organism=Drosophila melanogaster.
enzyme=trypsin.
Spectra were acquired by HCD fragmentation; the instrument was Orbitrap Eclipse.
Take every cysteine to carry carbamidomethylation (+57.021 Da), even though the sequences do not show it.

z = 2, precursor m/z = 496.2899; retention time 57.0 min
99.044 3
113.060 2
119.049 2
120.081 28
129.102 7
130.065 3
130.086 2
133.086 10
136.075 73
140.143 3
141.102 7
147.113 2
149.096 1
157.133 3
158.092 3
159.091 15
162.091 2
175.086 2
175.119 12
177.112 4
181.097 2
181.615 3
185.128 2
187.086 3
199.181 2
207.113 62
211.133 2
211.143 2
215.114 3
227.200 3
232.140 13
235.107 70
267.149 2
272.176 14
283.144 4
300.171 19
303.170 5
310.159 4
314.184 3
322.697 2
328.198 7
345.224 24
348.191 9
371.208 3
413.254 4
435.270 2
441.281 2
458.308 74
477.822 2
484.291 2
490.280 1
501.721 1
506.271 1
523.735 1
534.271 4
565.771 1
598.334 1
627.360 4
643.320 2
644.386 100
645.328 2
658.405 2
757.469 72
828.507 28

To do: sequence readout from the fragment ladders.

Precursor m/z 496.2899, charge 2+, neutral mass 990.565 Da.

Starting from water plus a proton (19.018), the y series reads from the C-terminus:
y1 175.119: +156.101 = R
y2 232.140: +57.021 = G
y3 345.224: +113.084 = L/I
y4 458.308: +113.084 = L/I
y5 644.386: +186.078 = W
y6 757.469: +113.083 = L/I
y7 828.507: +71.038 = A
From the last y ion up to MH+: 163.07 = Y

For the b series, read from the N-terminus and start from a proton (1.007):
b2 235.107: +234.100 = a gap, perhaps A + Y, or F + S, or H + P
b3 348.191: +113.084 = L/I
b4 534.271: +186.080 = W

Peptide: YALWILGR | calculated mass: 990.565 Da. The mass differences alone cannot distinguish L from I.

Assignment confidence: very strong, 99%
Ions assigned:
m/z 644.386: y5
m/z 458.308: y4
m/z 136.075: immonium Y
m/z 757.469: y6
m/z 235.107: b2
m/z 207.113: a2
m/z 828.507: y7
m/z 345.224: y3
m/z 300.171: internal-LW
m/z 159.091: immonium W
m/z 272.176: internal-LW-CO
m/z 232.140: y2
m/z 175.119: y1
m/z 348.191: b3
m/z 328.198: y3-NH3
m/z 627.360: y5-NH3
m/z 534.271: b4
m/z 413.254: internal-LWI
m/z 215.114: y2-NH3
m/z 157.133: internal-AL-CO
m/z 371.208: internal-ALW
m/z 158.092: y1-NH3
m/z 314.184: y5-NH3^2+
m/z 322.697: y5^2+
m/z 441.281: y4-NH3
m/z 185.128: internal-AL
m/z 484.291: internal-ALWI